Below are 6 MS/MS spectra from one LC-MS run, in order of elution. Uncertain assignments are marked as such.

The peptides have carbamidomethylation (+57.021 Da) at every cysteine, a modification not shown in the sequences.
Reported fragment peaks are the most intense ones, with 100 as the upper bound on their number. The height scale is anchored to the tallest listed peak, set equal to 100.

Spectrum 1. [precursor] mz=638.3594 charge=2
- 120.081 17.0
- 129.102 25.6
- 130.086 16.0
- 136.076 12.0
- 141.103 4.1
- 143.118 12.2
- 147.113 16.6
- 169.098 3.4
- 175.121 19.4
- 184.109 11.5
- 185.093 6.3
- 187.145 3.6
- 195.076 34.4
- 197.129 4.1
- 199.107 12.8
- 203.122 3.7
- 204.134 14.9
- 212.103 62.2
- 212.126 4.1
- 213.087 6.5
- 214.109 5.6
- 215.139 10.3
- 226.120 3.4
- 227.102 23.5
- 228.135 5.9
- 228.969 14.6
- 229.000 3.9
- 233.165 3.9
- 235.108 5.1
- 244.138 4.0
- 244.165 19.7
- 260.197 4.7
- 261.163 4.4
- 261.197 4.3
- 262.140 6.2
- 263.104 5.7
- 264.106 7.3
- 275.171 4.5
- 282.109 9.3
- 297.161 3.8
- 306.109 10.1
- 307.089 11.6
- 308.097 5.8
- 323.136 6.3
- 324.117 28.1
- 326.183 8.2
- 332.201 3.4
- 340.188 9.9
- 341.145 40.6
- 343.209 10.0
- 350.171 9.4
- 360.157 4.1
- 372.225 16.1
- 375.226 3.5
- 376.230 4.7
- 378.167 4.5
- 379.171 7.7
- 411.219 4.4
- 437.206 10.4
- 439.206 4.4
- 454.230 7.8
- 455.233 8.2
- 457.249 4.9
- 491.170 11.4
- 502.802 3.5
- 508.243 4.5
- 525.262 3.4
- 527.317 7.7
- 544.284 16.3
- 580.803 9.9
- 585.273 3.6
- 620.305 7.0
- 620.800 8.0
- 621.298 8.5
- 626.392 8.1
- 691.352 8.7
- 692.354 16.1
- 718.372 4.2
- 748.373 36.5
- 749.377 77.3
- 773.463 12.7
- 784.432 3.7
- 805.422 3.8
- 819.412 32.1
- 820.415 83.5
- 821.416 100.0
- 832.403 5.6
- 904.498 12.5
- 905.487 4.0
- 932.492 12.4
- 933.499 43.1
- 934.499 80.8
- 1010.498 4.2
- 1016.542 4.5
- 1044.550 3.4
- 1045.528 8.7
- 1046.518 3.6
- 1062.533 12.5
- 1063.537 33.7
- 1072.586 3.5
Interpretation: unassigned

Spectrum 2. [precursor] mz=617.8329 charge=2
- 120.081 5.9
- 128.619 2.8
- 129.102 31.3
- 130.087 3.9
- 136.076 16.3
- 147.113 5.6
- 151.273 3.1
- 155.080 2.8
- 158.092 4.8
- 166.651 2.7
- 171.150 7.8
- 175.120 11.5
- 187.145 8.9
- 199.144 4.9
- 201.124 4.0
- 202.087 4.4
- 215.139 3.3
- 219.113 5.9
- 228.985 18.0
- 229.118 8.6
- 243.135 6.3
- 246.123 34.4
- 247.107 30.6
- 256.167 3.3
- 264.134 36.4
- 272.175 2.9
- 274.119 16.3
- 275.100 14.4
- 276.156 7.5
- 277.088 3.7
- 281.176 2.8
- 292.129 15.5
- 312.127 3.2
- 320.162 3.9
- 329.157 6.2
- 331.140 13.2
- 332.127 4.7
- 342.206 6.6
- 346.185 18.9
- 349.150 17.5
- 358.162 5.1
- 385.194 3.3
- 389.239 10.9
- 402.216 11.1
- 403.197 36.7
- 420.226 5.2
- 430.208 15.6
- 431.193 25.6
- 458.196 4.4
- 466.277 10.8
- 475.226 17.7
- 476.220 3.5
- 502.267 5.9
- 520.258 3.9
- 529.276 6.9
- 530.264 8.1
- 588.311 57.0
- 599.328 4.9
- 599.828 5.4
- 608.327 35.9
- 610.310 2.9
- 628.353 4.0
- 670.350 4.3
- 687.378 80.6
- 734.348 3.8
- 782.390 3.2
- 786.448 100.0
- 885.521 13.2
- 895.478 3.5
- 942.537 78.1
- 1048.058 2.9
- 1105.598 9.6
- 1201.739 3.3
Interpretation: QYGVVVIENGR via the M+1 peak [0.99]
Elemental formula: C54H88N16O17 | Cleavages seen: 9 of 10 | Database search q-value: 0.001
Ions assigned: 136.076: imm Y | 158.092: y1-NH3 | 171.150: internal VV-CO | 175.120: y1 | 199.144: internal VV | 215.139: internal IE-CO | 243.135: internal IE | 256.167: internal GVV | 264.134: a2 | 274.119: b2-H2O | 275.100: b2-NH3 | 292.129: b2 | 320.162: internal YGV | 329.157: y3-NH3 | 331.140: b3-H2O | 332.127: b3-NH3 | 346.185: y3 | 349.150: b3 | 430.208: b4-H2O | 431.193: b4-NH3 | 458.196: y4-NH3 | 475.226: y4 | 529.276: b5-H2O | 530.264: b5-NH3 | 588.311: y5 | 608.327: precursor-H2O 2+ | 628.353: b6-H2O | 670.350: y6-NH3 | 687.378: y6 | 786.448: y7 | 885.521: y8 | 942.537: y9 | 1105.598: y10

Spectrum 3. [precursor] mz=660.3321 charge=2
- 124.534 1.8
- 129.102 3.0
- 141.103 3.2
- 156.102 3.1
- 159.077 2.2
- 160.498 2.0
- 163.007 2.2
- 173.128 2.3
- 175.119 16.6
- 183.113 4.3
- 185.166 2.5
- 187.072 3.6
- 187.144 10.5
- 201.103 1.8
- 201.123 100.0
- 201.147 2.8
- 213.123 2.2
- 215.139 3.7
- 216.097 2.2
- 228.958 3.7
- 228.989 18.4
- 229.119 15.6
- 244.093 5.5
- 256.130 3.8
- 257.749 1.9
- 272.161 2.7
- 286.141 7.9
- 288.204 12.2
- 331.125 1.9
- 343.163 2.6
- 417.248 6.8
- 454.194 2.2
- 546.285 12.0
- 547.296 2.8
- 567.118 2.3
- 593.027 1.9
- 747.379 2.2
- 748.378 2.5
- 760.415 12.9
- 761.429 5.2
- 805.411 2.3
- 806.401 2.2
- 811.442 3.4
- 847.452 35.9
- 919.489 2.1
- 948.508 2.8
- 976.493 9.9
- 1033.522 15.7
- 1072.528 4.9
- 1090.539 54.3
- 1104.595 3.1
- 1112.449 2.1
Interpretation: DIGGESTLEEIR via the M+1 peak [0.99]
Elemental formula: C54H91N15O23 | Cleavages seen: 9 of 11 | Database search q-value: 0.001
Ions assigned: 159.077: internal GE-CO | 175.119: y1 | 187.072: internal GE | 187.144: internal TL-CO | 201.123: a2 | 215.139: internal TL | 229.119: b2 | 244.093: internal GGE | 286.141: b3 | 288.204: y2 | 331.125: internal GGES | 343.163: b4 | 417.248: y3 | 454.194: b5-H2O | 546.285: y4 | 760.415: y6 | 847.452: y7 | 976.493: y8 | 1033.522: y9 | 1072.528: y10-H2O | 1090.539: y10

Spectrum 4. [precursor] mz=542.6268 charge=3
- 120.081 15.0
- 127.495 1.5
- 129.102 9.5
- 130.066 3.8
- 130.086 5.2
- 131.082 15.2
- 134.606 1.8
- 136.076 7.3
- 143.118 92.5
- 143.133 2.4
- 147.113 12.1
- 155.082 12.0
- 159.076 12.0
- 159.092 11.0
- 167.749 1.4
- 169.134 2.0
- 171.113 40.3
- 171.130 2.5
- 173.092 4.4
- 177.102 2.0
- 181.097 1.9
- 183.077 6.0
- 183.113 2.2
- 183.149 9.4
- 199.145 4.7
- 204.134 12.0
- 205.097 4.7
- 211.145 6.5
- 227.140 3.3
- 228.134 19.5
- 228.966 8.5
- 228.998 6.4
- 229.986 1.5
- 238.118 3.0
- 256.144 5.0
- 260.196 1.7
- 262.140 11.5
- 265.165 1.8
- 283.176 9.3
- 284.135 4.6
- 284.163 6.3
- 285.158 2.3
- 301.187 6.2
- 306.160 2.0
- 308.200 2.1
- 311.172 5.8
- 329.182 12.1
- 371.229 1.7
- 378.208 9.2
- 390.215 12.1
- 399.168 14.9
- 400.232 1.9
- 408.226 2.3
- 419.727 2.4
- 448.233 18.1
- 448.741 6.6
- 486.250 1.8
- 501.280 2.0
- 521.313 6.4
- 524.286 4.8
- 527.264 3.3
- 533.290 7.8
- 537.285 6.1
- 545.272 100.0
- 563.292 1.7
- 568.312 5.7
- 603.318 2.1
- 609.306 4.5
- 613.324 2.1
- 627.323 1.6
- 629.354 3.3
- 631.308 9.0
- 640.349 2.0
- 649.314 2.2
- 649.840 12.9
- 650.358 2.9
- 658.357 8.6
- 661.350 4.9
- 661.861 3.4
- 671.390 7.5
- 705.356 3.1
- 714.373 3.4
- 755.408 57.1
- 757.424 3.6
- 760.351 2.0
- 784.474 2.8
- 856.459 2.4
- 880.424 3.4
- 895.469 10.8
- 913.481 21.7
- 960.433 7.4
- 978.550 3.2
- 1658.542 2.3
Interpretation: FGVPVM(ox)GHIGLTPQR via the M+1 peak [0.75]
Ions assigned: 120.081: imm F | 177.102: a2 | 205.097: b2 | 400.232: y3 | 501.280: y4 | 563.292: y10 2+ | 613.324: b12 2+ | 629.354: y12-CH4SO 2+ | 640.349: b7-CH4SO | 661.350: y12 2+ | 661.861: b13 2+ | 671.390: y6 | 784.474: y7 | 978.550: y9

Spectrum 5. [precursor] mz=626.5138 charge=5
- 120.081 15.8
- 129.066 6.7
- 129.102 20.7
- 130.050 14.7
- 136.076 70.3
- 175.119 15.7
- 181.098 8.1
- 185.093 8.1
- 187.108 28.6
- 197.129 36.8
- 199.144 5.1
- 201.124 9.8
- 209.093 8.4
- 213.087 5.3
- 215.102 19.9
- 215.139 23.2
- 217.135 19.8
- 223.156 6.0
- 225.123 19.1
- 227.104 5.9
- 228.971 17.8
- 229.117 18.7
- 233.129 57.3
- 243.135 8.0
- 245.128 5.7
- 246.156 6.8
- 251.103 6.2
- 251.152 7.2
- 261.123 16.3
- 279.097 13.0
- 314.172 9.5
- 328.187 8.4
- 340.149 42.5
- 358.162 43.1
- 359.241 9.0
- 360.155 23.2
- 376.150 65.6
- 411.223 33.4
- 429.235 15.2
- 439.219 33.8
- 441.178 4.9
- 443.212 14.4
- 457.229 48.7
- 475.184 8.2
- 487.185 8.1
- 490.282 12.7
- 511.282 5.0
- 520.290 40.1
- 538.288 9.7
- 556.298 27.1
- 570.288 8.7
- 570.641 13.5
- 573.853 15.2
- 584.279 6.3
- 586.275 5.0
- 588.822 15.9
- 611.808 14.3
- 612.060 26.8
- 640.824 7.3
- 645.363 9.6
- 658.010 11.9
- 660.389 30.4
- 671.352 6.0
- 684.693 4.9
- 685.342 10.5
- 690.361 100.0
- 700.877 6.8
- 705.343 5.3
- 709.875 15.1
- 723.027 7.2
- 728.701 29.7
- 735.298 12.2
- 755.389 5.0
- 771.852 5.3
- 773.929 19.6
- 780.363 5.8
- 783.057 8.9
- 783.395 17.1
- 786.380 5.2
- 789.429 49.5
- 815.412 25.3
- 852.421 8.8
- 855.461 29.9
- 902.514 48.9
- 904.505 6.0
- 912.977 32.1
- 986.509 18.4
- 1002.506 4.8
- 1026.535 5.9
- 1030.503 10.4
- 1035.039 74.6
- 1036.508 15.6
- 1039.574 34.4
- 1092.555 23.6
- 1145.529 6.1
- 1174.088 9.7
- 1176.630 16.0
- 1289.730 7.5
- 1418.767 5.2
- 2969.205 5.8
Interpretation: no reliable match

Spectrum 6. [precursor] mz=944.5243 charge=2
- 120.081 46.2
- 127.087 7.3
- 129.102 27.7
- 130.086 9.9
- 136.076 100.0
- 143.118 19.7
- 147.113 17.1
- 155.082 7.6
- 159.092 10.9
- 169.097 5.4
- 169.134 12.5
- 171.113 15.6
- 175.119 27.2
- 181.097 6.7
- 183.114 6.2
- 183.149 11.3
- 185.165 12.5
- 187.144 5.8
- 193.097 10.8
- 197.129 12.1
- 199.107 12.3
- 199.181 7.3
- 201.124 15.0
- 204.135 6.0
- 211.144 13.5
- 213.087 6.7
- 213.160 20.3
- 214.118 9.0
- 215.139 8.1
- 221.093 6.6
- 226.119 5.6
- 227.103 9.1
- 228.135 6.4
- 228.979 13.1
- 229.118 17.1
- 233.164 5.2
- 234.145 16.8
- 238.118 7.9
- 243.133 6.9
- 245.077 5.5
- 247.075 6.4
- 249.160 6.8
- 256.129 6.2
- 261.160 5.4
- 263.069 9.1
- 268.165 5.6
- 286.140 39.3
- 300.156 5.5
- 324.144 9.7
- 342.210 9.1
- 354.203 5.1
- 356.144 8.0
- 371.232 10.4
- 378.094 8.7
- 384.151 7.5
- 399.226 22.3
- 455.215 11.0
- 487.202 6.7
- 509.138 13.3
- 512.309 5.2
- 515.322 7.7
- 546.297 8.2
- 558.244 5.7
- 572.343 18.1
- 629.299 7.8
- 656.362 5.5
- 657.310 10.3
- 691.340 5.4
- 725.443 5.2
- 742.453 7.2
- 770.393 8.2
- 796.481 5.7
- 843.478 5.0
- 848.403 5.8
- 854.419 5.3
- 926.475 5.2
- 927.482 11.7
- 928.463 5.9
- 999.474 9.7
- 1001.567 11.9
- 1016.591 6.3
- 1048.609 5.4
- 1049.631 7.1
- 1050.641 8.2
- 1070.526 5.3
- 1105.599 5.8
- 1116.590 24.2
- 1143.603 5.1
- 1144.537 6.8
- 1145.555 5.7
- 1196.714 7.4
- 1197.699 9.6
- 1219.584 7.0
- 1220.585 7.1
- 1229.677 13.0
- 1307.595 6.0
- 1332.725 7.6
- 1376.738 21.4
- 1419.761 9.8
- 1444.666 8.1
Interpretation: GIDLIFLN(deam)GTTGLGPALSK [0.99]
Elemental formula: C86H142N20O27 | Cleavages seen: 12 of 18 | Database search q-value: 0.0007
Ions assigned: 120.081: imm F | 129.102: y1-H2O | 130.086: y1-NH3 | 143.118: a2 | 147.113: y1 | 171.113: b2 | 226.119: internal GPA | 228.135: internal GLG | 234.145: y2 | 268.165: internal LGP | 286.140: b3 | 371.232: a4 | 399.226: b4 | 512.309: b5 | 515.322: y5 | 572.343: y6 | 742.453: y8 | 927.482: b9-NH3 | 1001.567: y11 | 1116.590: y12 | 1229.677: y13 | 1376.738: y14

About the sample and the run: Conditions of this sample: organism: Metallosphaera javensis; material: whole cells; treatment: none (host monoculture). The protease here was trypsin. Fragment spectra were generated by HCD and measured on Orbitrap Exploris 480.